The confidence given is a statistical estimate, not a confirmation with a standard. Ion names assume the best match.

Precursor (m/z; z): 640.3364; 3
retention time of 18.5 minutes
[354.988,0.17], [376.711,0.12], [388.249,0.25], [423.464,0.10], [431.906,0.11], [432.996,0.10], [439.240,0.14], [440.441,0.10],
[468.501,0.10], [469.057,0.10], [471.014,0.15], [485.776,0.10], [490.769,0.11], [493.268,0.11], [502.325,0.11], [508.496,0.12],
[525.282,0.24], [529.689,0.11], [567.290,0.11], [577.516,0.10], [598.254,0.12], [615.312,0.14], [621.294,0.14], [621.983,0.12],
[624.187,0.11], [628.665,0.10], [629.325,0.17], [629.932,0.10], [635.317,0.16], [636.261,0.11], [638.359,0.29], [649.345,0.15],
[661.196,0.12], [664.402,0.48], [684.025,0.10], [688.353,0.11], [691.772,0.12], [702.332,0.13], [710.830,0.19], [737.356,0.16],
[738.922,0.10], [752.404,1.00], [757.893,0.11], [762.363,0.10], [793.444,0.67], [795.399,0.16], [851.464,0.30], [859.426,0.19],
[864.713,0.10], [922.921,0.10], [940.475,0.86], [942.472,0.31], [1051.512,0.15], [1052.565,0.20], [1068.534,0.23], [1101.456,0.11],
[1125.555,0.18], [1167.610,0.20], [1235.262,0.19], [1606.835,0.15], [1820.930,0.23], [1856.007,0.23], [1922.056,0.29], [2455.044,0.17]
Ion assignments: 388.25 y3, 664.40 y5, 793.44 y6, 940.48 y7, 1068.53 y8, 1167.61 y9, 525.28 b5, 638.36 b6, 752.40 b7, 376.71 b7²⁺, 851.46 b8, 1051.51 y8-NH3
Peptide call: KGQPNLNVQM(+15.99)EYLLQK
ID confidence: confident, 99%
Close rivals: nothing close
Matched intensity: 40% | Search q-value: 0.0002 | Organism: Homo sapiens | Order not fixed by the main ion series: K1-N5, Y12-L13, L14-K16

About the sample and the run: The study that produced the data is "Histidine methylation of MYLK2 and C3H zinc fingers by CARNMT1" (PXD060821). The study's record names Caenorhabditis elegans and Homo sapiens. The sample: strain: Flp-In T-REx 293 (HEK293-derived). The peptides come from proteins digested with trypsin. The instrument used was timsTOF Pro.